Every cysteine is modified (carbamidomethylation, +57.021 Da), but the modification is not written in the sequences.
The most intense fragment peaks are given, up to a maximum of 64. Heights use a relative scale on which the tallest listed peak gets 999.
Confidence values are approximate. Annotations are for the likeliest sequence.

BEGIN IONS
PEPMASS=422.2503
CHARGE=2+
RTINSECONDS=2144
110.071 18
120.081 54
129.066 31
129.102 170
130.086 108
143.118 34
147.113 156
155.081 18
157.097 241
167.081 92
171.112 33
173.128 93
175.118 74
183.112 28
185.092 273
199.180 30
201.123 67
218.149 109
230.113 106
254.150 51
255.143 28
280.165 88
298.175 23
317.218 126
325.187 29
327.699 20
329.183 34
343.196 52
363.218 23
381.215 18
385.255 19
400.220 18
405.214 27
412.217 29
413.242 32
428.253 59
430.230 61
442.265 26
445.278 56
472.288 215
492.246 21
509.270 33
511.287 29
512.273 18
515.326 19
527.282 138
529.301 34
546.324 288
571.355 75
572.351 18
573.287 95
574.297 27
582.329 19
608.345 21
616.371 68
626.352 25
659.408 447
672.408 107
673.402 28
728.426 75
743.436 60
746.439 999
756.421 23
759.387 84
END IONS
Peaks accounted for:
m/z 147.113: y1 +K
m/z 218.149: y2 +A
m/z 317.218: y3 +V
m/z 445.278: y4 +Q
m/z 546.324: y5 +T
m/z 659.408: y6 +L
m/z 746.439: y7 +S
m/z 185.092: b2 +PS
m/z 298.175: b3 +L
m/z 527.282: b5 +TQ
m/z 626.352: b6 +V
m/z 129.102: y1-H2O
m/z 130.086: y1-NH3
m/z 201.123: y2-NH3
m/z 428.253: y4-NH3
m/z 529.301: y5-NH3
m/z 728.426: y7-H2O
m/z 167.081: b2-H2O
m/z 280.165: b3-H2O
m/z 381.215: b4-H2O
m/z 509.270: b5-H2O
m/z 608.345: b6-H2O
m/z 157.097: a2
m/z 413.242: p-H2O++
m/z 143.118: int(VA-CO)
m/z 171.112: int(VA)
m/z 230.113: int(TQ)
m/z 325.187: int(LTQ-H2O)
m/z 329.183: int(TQV)
m/z 343.196: int(LTQ)
m/z 400.220: int(TQVA)
m/z 430.230: int(SLTQ)
m/z 442.265: int(LTQV)
Candidate peptides:
* PSLTQVAK [99%]
Calculated mass: 842.4862 Da; Precursor error: -0.1 ppm; Cleavages seen: 7 of 7; Species: Homo sapiens; Residues whose order the peaks leave open: none

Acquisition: The sample analysed here came from Homo sapiens. The technique used to fragment the peptides was HCD.